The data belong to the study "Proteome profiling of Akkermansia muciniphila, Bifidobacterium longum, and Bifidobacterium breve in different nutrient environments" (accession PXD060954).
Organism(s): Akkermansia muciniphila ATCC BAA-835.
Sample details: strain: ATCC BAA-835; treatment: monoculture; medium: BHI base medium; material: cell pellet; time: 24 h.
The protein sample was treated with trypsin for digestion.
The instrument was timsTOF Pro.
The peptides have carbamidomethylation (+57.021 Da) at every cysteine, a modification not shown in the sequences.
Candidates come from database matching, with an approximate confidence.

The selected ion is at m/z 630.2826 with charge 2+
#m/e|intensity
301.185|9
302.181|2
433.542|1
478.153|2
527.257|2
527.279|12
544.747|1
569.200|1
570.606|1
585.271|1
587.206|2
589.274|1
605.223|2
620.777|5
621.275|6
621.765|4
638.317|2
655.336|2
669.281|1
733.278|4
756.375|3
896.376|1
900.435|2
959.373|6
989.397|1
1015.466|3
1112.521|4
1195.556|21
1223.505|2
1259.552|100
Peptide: M[Oxidation]PDGSTQPEPGK
Reliability: confident, 99%
Modified residues: oxidation on M1; Precursor error: +0.5 ppm; Matched intensity: 80%; Bonds covered: 7 of 11; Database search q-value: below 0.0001; From protein: Glycoside hydrolase family 2 sugar binding (Amuc_0290, B2UMS6); Stretches of unproven order: G4-S5, P8-E9, P10-K12
Fragment matches:
  301.185 y3
  527.279 y5
  587.206 b6-18
  605.223 b6
  621.275 precursor-18(2+)
  621.765 precursor-17(2+)
  638.317 y6-17
  655.336 y6
  669.281 b7-64
  733.278 b7
  756.375 y7
  900.435 y9
  959.373 b9
  1015.466 y10
  1112.521 y11
  1259.552 precursor